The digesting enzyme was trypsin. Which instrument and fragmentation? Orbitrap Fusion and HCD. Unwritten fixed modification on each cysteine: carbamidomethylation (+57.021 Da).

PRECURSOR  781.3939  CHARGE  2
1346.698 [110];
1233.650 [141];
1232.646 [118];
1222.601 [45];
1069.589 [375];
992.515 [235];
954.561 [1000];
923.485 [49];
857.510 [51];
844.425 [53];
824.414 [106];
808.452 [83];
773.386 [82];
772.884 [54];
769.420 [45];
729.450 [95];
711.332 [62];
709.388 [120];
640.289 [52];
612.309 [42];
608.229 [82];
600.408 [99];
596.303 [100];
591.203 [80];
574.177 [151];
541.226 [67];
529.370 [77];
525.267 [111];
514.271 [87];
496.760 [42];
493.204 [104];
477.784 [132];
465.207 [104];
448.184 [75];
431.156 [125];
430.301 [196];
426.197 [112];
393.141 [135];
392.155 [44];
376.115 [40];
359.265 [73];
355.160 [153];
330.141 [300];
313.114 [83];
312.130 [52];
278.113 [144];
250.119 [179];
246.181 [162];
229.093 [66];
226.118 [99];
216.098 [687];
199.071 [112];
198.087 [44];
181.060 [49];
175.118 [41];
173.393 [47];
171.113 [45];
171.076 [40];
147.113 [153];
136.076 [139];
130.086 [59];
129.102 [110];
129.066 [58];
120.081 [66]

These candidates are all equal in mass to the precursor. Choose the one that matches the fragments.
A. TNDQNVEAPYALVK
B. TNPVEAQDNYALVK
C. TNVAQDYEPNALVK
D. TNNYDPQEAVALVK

Select D (TNNYDPQEAVALVK). Totals of matched b and y ions: 6 for A, 7 for B, 7 for C and 17 for D.

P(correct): 0.99
Matched peaks:
y1-H2O+ 129.10
y1-NH3+ 130.09
imm Y 136.08
y1+ 147.11
int. AV 171.11
b2-H2O+ 198.09
b2-NH3+ 199.07
b2+ 216.10
int. PQ 226.12
int. NN 229.09
y2+ 246.18
int. NY-CO 250.12
int. NY 278.11
b3-H2O+ 312.13
b3-NH3+ 313.11
b3+ 330.14
int. PQE 355.16
y3+ 359.27
int. NNY 392.16
int. NYD 393.14
int. PQEA 426.20
y4+ 430.30
a4+ 465.21
y9++ 477.78
b4+ 493.20
int. PQEAV 525.27
y5+ 529.37
b5-NH3+ 591.20
int. PQEAVA 596.30
y6+ 600.41
b5+ 608.23
y7+ 729.45
parent-NH3++ 772.88
parent-NH3++ isotope 773.39
y8+ 857.51
y9+ 954.56
y10+ 1069.59
y11+ 1232.65
y11+ isotope 1233.65
y12+ 1346.70